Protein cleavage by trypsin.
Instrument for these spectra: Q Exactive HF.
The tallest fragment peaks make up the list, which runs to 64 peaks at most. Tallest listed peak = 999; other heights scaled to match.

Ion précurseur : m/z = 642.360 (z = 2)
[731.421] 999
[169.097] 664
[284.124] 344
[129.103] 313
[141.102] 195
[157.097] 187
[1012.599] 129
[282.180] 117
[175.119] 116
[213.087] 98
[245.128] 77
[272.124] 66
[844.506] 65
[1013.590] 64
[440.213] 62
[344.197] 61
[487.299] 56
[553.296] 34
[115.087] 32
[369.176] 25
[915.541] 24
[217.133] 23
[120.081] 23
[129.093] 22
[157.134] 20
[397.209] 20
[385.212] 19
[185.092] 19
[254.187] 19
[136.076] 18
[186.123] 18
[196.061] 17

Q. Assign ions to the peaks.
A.
mz,ion
175.12,y1 +R
487.30,y5
731.42,y7 +PF
844.51,y8 +I
915.54,y9 +A
1012.60,y10 +P
157.10,b2 +GV
272.12,b3 +D
369.18,b4 +P
440.21,b5 +A
553.30,b6 +I
129.10,a2
141.10,internal PA-CO
169.10,internal PA
185.09,internal DP-CO
213.09,internal DP
217.13,internal PF-CO
245.13,internal PF
282.18,internal PAI
284.12,internal DPA
344.20,internal PFV
397.21,internal DPAI
120.08,Imm-F

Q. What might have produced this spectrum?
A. GVDPAIPFVAAAR 0.99

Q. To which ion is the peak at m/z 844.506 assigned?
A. The peak at m/z 844.506 comes from y8, that is, the last 8 residues (IPFVAAAR), charge 1+.

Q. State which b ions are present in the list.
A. b2, b3, b4, b5 and b6.

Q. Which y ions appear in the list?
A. y1, y5, y7, y8, y9 and y10.

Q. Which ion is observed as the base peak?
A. The peak at m/z 731.421 is y7: the last 7 residues (PFVAAAR), charge 1+.